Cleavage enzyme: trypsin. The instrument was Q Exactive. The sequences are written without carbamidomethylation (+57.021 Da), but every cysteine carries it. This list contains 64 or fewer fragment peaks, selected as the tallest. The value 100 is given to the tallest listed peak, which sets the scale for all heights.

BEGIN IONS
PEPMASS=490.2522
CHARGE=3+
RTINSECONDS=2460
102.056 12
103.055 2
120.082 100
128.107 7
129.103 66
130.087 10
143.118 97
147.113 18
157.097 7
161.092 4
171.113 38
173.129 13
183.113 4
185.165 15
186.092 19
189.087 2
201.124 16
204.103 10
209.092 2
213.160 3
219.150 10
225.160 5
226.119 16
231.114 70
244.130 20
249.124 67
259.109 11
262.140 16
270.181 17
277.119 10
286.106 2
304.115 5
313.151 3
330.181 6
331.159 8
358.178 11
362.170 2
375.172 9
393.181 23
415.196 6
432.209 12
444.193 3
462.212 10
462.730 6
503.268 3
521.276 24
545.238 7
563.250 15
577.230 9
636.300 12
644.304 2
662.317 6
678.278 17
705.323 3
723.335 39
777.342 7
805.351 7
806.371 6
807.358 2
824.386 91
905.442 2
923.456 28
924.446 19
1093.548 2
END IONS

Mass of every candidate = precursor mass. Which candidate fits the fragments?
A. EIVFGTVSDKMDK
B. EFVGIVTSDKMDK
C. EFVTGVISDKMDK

B: EFVGIVTSDKMDK.

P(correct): 0.90
Lower-ranked matches: EFVGLVTSDKMDK - 0.10
Annotated peaks (best match): 147.113 is y1, 262.140 is y2, 393.181 is y3, 521.276 is y4, 636.300 is y5, 723.335 is y6, 362.170 is y6^2+, 824.386 is y7, 923.456 is y8, 1093.548 is y10, 277.119 is b2, 129.103 is y1-H2O, 130.087 is y1-NH3, 244.130 is y2-H2O, 375.172 is y3-H2O, 503.268 is y4-H2O, 705.323 is y6-H2O, 806.371 is y7-H2O, 807.358 is y7-NH3, 905.442 is y8-H2O, 259.109 is b2-H2O, 358.178 is b3-H2O, 415.196 is b4-H2O, 102.056 is a1, 249.124 is a2, 143.118 is internal GI-CO, 157.097 is internal VG, 161.092 is internal TS-CO, 171.113 is internal GI, 173.129 is internal VT-CO, 183.113 is internal VT-H2O, 185.165 is internal IV-CO, 189.087 is internal TS, 201.124 is internal VT, 213.160 is internal IV, 270.181 is internal VGI, 286.106 is internal TSD-H2O, 304.115 is internal TSD, 313.151 is internal SDK-H2O, 331.159 is internal SDK, 432.209 is internal TSDK, 120.082 is imm F